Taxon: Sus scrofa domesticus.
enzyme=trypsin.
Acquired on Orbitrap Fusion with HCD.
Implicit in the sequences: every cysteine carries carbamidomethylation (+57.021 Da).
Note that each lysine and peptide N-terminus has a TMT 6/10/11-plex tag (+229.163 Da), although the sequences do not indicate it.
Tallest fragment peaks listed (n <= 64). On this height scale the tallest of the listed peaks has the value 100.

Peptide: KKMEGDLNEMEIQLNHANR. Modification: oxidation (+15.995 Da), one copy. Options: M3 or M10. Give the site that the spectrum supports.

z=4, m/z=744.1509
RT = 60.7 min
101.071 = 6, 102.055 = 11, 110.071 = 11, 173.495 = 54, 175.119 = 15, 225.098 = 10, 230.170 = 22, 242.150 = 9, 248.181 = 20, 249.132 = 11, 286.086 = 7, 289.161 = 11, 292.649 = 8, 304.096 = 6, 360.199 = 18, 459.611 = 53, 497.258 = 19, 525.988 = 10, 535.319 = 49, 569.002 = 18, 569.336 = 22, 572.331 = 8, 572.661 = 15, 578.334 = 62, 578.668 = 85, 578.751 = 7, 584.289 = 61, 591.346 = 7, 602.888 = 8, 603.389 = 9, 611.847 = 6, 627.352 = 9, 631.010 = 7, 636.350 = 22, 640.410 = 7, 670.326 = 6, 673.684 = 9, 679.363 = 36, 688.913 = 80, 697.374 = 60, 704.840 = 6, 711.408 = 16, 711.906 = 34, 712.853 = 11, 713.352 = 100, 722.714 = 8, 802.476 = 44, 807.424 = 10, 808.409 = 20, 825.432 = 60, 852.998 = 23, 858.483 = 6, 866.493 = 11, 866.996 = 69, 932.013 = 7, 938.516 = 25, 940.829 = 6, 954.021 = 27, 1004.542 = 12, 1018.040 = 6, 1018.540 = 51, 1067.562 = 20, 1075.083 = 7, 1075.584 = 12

The residue carrying it is M10: KKMEGDLNEM[+15.9949]EIQLNHANR. The modification must be on M10, not on M3, to fit b(9)+++ at 578.334, b(6)++ at 688.913 and b(9)++ at 866.996.

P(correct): 99%
Peaks accounted for: 101.071: imm. Q, 102.055: imm. E, 110.071: imm. H, 175.119: y(1), 230.170: tag ion, 249.132: y(4)++, 289.161: y(2), 360.199: y(3), 459.611: b(6)+++, 497.258: y(4), 535.319: b(8)+++, 578.334: b(9)+++, 578.668: b(9)+++ isotope, 602.888: b(4)++, 603.389: b(4)++ isotope, 688.913: b(6)++, 802.476: b(8)++, 858.483: b(9)-NH3++, 866.996: b(9)++